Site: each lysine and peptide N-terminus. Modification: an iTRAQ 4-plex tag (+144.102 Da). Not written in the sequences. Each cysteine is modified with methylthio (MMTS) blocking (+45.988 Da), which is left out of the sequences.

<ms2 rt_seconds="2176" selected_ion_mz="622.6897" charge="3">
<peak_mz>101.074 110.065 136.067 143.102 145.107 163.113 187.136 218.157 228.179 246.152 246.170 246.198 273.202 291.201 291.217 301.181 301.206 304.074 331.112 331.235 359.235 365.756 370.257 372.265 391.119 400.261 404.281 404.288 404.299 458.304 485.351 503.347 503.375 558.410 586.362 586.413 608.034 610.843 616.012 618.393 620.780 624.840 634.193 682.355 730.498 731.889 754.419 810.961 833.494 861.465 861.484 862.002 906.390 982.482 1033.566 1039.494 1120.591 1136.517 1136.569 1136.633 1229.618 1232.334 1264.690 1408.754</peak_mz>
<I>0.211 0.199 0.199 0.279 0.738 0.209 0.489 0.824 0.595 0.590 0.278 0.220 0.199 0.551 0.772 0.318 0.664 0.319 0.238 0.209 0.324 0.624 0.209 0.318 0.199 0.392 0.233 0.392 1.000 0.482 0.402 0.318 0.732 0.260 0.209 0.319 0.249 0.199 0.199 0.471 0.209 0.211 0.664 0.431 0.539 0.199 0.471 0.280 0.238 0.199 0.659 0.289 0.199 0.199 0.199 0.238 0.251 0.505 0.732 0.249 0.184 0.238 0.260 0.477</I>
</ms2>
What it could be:
1. TIVKPGCSQDVLK 99%
PTMs: only the fixed ones
Monoisotopic mass: 1865.0480 Da
Error: -0.4 ppm
Backbone bonds with an ion: 12 of 12
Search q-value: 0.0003
Peak labels: y1-H2O at 273.202; y1 at 291.217; b2 at 359.235; b4^2 at 365.756; y2 at 404.299; b3 at 458.304; y3 at 503.375; y4 at 618.393; b9^2 at 624.840; int(PGCSQD) at 634.193; b10^2 at 682.355; b4 at 730.498; b11^2 at 731.889; y11^2 at 754.419; y12^2 at 810.961; y6 at 833.494; y7 at 982.482; b7 at 1033.566; y8 at 1039.494; b8 at 1120.591; y9 at 1136.569; y10 at 1408.754

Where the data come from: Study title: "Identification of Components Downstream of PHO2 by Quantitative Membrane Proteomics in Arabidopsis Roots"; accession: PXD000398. Biological source: Arabidopsis thaliana. Conditions of this sample: material: root; fraction: SCX fraction 48. Peptides were generated by digestion with trypsin. These spectra were measured on TripleTOF 5600.